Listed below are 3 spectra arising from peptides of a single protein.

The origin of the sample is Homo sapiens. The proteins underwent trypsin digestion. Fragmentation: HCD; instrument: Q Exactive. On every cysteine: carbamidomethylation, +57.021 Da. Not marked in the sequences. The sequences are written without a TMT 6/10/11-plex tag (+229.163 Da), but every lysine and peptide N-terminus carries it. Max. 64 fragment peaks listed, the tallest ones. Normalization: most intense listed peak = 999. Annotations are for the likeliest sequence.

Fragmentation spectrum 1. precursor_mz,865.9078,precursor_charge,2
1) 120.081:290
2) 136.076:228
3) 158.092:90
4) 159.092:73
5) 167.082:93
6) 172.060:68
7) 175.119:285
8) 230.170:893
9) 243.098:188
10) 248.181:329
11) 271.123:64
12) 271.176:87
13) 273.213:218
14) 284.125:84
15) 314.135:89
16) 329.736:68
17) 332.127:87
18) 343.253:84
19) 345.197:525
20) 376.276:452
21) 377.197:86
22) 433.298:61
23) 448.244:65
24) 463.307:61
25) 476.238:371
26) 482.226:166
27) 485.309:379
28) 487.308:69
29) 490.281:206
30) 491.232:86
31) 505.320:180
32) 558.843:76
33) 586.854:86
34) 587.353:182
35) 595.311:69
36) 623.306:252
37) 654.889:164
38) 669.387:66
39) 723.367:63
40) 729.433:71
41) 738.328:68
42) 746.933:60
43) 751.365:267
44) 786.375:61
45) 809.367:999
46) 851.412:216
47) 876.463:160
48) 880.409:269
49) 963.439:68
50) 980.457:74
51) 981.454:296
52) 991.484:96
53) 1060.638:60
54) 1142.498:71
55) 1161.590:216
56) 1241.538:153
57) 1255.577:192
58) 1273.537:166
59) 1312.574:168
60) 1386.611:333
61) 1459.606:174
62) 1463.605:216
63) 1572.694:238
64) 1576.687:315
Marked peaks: y4+ = 490.281, y7+ +TME = 851.412, y8+ +E = 980.457, y10+ +FQ = 1255.577, y11+ +M = 1386.611, b1+ +D = 345.197, b2+ +M = 476.238, b3+ +F = 623.306, b4+ +Q = 751.365, b5+ +E = 880.409, b6+ +T = 981.454, b8+ +ME = 1241.538, b9+ +A = 1312.574, y2-NH3+ = 271.176, b6-H2O+ = 963.439, a2+ = 448.244, a3+ = 595.311, a4+ = 723.367, int. MEA = 332.127, imm(F) = 120.081, whole tag = 230.170
Potential peptides:
1. DMFQETMEAMRI [99%]

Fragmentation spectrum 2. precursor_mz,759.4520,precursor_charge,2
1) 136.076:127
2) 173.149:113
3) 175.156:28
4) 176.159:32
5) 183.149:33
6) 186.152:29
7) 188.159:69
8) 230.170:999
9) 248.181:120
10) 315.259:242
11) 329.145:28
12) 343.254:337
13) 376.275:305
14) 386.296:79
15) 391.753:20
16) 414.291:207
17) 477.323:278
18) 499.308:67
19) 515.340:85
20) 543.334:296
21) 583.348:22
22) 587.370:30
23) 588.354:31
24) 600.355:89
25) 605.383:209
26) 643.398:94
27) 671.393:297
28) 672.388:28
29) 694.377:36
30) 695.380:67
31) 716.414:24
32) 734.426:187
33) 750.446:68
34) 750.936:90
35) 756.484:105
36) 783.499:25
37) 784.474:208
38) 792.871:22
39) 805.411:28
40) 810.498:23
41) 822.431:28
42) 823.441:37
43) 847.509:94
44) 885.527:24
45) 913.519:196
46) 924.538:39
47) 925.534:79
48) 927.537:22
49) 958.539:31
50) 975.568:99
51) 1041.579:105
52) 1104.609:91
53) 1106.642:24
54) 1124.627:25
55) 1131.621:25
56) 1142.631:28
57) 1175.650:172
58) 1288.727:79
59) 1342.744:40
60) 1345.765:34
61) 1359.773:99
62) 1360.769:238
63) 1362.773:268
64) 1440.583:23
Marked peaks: y1+ +K = 376.275, y2+ +T = 477.323, y3+ +Q = 605.383, y4+ +E = 734.426, y5+ +L = 847.509, y6+ +Q = 975.568, y7+ +E = 1104.609, y8+ +A = 1175.650, b1+ +L = 343.254, b2+ +A = 414.291, b3+ +E = 543.334, b4+ +Q = 671.393, b5+ +L = 784.474, b6+ +E = 913.519, b7+ +Q = 1041.579, b8+ +T = 1142.631, y3-H2O+ = 587.370, y3-NH3+ = 588.354, y4-H2O+ = 716.414, y6-NH3+ = 958.539, a1+ = 315.259, a2+ = 386.296, a3+ = 515.340, a4+ = 643.398, a5+ = 756.484, a6+ = 885.527, precursor-H2O++ = 750.446, precursor-NH3++ = 750.936, int. AEQ = 329.145, whole tag = 230.170
Potential peptides:
1. LAEQLEQTK [99%]

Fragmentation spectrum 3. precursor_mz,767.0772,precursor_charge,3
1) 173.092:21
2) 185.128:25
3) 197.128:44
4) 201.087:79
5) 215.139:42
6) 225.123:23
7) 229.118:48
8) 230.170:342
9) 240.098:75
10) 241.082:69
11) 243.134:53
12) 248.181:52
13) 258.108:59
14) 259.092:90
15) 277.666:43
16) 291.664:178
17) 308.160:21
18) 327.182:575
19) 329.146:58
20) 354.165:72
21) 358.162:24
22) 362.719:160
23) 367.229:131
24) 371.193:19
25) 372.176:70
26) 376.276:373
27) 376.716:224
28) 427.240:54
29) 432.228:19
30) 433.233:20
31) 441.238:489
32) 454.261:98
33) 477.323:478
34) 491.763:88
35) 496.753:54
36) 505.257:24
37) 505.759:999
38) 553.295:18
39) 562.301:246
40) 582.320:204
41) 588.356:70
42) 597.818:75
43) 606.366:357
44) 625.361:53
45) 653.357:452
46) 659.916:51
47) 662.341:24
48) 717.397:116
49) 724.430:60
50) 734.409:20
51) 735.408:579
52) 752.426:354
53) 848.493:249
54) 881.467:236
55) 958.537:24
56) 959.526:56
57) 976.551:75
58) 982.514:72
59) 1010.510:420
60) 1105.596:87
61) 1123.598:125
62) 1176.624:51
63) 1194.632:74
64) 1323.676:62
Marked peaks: y1+ +K = 376.276, y2+ +T = 477.323, y3+ +Q[Deamidated] = 606.366, y4+ +E = 735.408, y5+ +L = 848.493, y6+ +Q = 976.551, y7+ +E = 1105.596, y7++ = 553.295, y8+ +A = 1176.624, b1+ +H = 367.229, b2+ +S = 454.261, b3+ +Q = 582.320, b3++ = 291.664, b4+ +A = 653.357, b4++ = 327.182, b5+ +V = 752.426, b5++ = 376.716, b6+ +E = 881.467, b6++ = 441.238, b7+ +E = 1010.510, b7++ = 505.759, b8+ +L = 1123.598, b8++ = 562.301, b9+ +A = 1194.632, b9++ = 597.818, b10+ +E = 1323.676, b10++ = 662.341, y3-H2O+ = 588.356, y4-H2O+ = 717.397, y6-H2O+ = 958.537, y6-NH3+ = 959.526, b5-H2O+ = 734.409, b6-H2O++ = 432.228, b7-H2O++ = 496.753, a4+ = 625.361, a5+ = 724.430, a7+ = 982.514, int. AE-CO = 173.092, int. LA = 185.128, int. AE = 201.087, int. EL-CO = 215.139, int. EL-H2O = 225.123, int. VE = 229.118, int. EQ-H2O = 240.098, int. EE-H2O = 241.082, int. EL = 243.134, int. EQ = 258.108, int. EE = 259.092, int. AEQ = 329.146, int. EEL-H2O = 354.165, int. VEE = 358.162, int. EQL = 371.193, int. EEL = 372.176, whole tag = 230.170
Potential peptides:
1. HSQAVEELAEQLEQ[Deamidated]TK [99%]

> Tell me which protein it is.
Myosin-9 (MYH9, P35579).